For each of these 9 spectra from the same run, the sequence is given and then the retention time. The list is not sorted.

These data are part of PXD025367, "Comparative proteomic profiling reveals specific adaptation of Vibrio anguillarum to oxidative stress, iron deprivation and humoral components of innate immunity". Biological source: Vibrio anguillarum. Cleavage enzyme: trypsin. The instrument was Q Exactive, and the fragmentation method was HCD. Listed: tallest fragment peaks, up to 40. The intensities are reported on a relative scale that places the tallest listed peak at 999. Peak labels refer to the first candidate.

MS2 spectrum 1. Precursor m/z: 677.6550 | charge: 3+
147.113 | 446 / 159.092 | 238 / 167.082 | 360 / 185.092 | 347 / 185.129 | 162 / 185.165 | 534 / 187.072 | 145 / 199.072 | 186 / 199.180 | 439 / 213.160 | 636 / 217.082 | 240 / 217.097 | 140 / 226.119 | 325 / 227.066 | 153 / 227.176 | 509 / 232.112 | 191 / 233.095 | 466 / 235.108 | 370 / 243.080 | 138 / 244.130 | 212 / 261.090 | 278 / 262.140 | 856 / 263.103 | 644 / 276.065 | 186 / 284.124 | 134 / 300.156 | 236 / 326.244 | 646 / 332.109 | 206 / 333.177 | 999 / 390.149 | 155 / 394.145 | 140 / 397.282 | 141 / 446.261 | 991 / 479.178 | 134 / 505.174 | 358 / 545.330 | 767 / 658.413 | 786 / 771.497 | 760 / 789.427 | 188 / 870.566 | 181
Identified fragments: y1 147.113; LA internal 185.129; VL-CO internal 185.165; AD internal 187.072; SE-H2O internal 199.072; LL-CO internal 199.180; VL internal 213.160; SE internal 217.082; FS-H2O internal 217.097; LL internal 227.176; a2 233.095; FS internal 235.108; b2-H2O 243.080; y2-H2O 244.130; b2 261.090; y2 262.140; FD internal 263.103; DC[Carbamidomethyl] internal 276.065; LAD internal 300.156; VLL internal 326.244; SED internal 332.109; y3 333.177; b3-H2O 390.149; MFD internal 394.145; LVLA internal 397.282; y4 446.261; DFSE internal 479.178; b4-H2O 505.174; y5 545.330; y6 658.413; y7 771.497; y8 870.566
Candidates: {"EMFDFSEDC[Carbamidomethyl]VLLVLADK": "firm, 99%"}
RT (min): 64.0

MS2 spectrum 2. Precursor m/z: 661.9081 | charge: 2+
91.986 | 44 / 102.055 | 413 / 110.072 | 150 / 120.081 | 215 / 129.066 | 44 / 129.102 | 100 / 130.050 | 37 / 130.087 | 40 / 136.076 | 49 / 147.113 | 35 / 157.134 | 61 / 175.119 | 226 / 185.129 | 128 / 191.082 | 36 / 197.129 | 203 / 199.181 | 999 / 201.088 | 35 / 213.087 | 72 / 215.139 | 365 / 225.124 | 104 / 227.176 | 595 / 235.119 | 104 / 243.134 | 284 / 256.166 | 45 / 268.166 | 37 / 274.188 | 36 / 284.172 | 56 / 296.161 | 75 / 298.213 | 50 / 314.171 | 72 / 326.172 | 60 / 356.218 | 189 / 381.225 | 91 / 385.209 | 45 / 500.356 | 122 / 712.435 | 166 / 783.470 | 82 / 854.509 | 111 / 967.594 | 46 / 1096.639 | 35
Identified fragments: imm(E) 102.055; LA-CO internal 157.134; y1 175.119; LA internal 185.129; a2 199.181; PD internal 213.087; LE-CO internal 215.139; LE-H2O internal 225.124; b2 227.176; LE internal 243.134; LAA internal 256.166; y2 274.188; ELA-H2O internal 296.161; ELA internal 314.171; PDI internal 326.172; b3 356.218; ELAA internal 385.209; y4 500.356; y6 712.435; y7 783.470; y8 854.509; y9 967.594; y10 1096.639
Candidates: {"LLELAAPDIIVR": "firm, 99%"}
RT (min): 41.2

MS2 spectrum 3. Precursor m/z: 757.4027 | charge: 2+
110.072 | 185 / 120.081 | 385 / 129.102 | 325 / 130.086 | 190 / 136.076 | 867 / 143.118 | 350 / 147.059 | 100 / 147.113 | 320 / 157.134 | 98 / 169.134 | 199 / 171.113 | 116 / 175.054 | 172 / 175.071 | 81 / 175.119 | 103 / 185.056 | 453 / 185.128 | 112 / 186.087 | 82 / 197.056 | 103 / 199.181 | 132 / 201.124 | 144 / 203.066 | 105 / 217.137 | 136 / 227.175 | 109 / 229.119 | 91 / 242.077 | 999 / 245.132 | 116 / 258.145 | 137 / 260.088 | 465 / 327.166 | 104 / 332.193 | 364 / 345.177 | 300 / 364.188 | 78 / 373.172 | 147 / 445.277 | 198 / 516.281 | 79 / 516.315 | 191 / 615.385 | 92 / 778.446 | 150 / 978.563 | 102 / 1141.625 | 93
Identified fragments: y1-H2O 129.102; y1-NH3 130.086; imm(Y) 136.076; GI-CO internal 143.118; y1 147.113; AI-CO internal 157.134; GI internal 171.113; a2 175.071; b2-H2O 185.056; AI internal 185.128; GQ internal 186.087; SI internal 201.124; b2 203.066; b3-H2O 242.077; y2-NH3 258.145; b3 260.088; y3 332.193; a4 345.177; IYS internal 364.188; b4 373.172; y4 445.277; y5 516.315; y6 615.385; y7 778.446; y9 978.563; y10 1141.625
Candidates: {"DSGIYSIYVAIGQK": "firm, 99%"}
RT (min): 42.6

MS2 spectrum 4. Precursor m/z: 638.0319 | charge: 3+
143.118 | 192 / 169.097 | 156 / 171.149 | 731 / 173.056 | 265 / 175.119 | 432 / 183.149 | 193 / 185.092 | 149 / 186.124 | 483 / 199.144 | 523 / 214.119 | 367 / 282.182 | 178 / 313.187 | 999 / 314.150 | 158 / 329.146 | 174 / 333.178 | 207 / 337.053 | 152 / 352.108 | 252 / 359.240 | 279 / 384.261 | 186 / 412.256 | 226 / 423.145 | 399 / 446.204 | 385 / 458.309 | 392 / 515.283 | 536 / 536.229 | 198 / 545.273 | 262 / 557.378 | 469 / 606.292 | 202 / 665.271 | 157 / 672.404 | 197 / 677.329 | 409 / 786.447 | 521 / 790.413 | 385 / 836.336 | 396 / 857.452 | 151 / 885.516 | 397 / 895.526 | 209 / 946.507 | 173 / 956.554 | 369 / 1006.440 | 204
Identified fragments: a2 171.149; y1 175.119; PS internal 185.092; VN-CO internal 186.124; b2 199.144; VN internal 214.119; b3 313.187; VND internal 329.146; y3 359.240; a4 384.261; b4 412.256; PSFN internal 446.204; y4 458.309; PSFNV internal 545.273; y5 557.378; y6 672.404; y7 786.447; b8 857.452; y8 885.516; y9 956.554
Candidates: {"VVNVPSFNVAVNDVVAIR": "good, 90%"}
Probably co-isolated: C[Carbamidomethyl]AHALENGLGVIAC[Carbamidomethyl]IGEK, charge 3, m/z 637.99; its peaks: y3 333.178; y5 606.292; y6 677.329; y7 790.413; y9 946.507
RT (min): 44.9

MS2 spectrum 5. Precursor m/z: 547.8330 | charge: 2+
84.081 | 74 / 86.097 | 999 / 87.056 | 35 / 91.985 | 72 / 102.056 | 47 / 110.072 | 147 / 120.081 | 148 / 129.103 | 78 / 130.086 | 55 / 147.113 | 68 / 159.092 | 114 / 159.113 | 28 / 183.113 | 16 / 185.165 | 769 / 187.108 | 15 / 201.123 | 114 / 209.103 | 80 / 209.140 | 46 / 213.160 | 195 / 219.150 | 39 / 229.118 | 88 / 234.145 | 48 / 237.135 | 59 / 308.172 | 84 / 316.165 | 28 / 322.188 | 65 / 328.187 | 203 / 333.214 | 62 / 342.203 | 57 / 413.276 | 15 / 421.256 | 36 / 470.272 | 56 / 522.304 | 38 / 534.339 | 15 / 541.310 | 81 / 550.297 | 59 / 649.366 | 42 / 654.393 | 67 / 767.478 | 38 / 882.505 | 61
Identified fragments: imm(K-NH3) 84.081; imm(L/I) 86.097; imm(H) 110.072; y1-H2O 129.103; y1-NH3 130.086; y1 147.113; VS-CO internal 159.113; a2 185.165; VS internal 187.108; LD-CO internal 201.123; AH internal 209.103; HV-CO internal 209.140; b2 213.160; LD internal 229.118; y2 234.145; HV internal 237.135; AHV internal 308.172; IAH internal 322.188; b3 328.187; y3 333.214; LDL internal 342.203; IAHV internal 421.256; y4 470.272; y5 541.310; y6 654.393; y7 767.478; y8 882.505
Candidates: {"VLDLIAHVSK": "firm, 99%"}
RT (min): 20.5

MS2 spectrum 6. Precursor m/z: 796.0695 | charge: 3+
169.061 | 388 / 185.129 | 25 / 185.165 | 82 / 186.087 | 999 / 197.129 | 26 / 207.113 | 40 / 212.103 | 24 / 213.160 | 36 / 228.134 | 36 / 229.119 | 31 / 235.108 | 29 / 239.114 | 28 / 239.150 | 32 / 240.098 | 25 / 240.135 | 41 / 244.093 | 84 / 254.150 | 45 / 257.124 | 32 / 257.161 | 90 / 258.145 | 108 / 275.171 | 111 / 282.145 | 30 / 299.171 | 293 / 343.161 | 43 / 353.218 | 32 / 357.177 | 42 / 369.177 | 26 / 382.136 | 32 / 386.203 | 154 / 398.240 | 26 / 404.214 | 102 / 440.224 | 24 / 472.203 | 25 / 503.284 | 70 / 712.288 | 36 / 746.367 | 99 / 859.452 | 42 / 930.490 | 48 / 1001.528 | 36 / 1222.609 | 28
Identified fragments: b2-NH3 169.061; AI internal 185.129; LV-CO internal 185.165; b2 186.087; YA-CO internal 207.113; LV internal 213.160; IN internal 228.134; DL internal 229.119; YA internal 235.108; TH internal 239.114; NE internal 244.093; y2-H2O 257.161; y2-NH3 258.145; y2 275.171; b3-NH3 282.145; b3 299.171; NEV internal 343.161; INE internal 357.177; HED internal 382.136; y3-H2O 386.203; b4 398.240; y3 404.214; NEVE internal 472.203; y4 503.284; y6 746.367; y7 859.452; y8 930.490; y9 1001.528; b12 1222.609
Candidates: {"GQLVASATHEDLYAAINEVEQK": "firm, 99%"}
RT (min): 31.9

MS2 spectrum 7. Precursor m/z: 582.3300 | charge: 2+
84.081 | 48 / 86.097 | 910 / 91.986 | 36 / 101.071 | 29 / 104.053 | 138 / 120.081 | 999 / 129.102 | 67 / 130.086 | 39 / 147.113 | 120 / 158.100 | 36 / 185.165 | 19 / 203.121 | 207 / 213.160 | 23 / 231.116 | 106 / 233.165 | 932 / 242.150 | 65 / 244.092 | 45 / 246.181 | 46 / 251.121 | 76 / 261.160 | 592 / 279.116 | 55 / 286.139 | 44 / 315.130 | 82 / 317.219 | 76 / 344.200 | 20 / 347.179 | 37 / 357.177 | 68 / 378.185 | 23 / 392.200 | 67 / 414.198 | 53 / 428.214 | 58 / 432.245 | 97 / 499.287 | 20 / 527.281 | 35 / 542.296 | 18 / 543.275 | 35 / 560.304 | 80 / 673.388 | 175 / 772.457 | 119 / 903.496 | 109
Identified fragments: imm(K-NH3) 84.081; imm(L/I) 86.097; imm(Q) 101.071; imm(M) 104.053; imm(F) 120.081; y1-H2O 129.102; y1-NH3 130.086; y1 147.113; VI-CO internal 185.165; MV-CO internal 203.121; VI internal 213.160; MV internal 231.116; a2 233.165; IQ internal 242.150; QD internal 244.092; y2 246.181; FM-CO internal 251.121; b2 261.160; FM internal 279.116; DAV internal 286.139; QDA internal 315.130; y3 317.219; MVI internal 344.200; IQD internal 357.177; FMV internal 378.185; b3 392.200; QDAV internal 414.198; IQDA internal 428.214; y4 432.245; y5-H2O 542.296; y5-NH3 543.275; y5 560.304; y6 673.388; y7 772.457; y8 903.496
Candidates: {"LFMVIQDAVK": "firm, 99%"}
RT (min): 32.6

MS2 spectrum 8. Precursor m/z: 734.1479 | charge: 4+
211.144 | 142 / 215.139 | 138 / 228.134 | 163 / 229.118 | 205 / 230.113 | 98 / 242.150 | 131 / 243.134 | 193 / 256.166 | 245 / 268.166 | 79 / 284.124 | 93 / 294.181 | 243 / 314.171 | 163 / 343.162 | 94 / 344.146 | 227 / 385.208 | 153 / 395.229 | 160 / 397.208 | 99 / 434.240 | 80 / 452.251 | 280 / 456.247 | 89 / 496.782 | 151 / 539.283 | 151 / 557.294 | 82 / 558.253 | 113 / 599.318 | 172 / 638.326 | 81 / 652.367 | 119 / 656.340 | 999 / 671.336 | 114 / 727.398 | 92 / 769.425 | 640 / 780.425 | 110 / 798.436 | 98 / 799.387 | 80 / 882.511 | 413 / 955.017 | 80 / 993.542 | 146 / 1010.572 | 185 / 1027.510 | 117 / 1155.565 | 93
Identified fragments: TL internal 215.139; QV internal 228.134; VE internal 229.118; QL internal 242.150; LE internal 243.134; b3 256.166; y2 294.181; ALE internal 314.171; DQV internal 343.162; b4 385.208; y3 395.229; y4-H2O 434.240; y4 452.251; b5 456.247; y9-H2O++ 496.782; b6-H2O 539.283; b6 557.294; y5 599.318; y6-H2O 638.326; b7-H2O 652.367; y6 656.340; b8 727.398; y7 769.425; b9-H2O 780.425; b9 798.436; y8 882.511; y9-NH3 993.542; y9 1010.572
Candidates: {"AALEATLGAVEGALKEGDQVQLIGFGTFK": "firm, 99%"}
RT (min): 58.6

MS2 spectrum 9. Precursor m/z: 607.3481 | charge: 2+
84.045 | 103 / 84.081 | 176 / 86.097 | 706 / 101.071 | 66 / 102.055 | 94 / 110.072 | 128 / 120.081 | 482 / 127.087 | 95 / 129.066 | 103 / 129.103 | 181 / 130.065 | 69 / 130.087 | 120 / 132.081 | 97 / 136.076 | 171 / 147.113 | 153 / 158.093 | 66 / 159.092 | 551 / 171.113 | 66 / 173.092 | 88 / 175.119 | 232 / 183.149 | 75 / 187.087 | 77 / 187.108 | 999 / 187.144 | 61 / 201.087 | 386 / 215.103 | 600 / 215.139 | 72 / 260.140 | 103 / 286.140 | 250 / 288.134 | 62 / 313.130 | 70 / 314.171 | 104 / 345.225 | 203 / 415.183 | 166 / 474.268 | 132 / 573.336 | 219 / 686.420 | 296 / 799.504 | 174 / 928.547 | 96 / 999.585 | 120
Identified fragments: imm(E-H2O) 84.045; imm(L/I) 86.097; imm(E) 102.055; y1-NH3 158.093; VA internal 171.113; AE-CO internal 173.092; y1 175.119; a2 187.108; AE internal 201.087; b2 215.103; b3 286.140; AEI internal 314.171; y3 345.225; b4 415.183; y4 474.268; y5 573.336; y6 686.420; y7 799.504; y8 928.547; y9 999.585
Candidates: {"DVAEILVEGLR": "good, 90%"}
RT (min): 47.2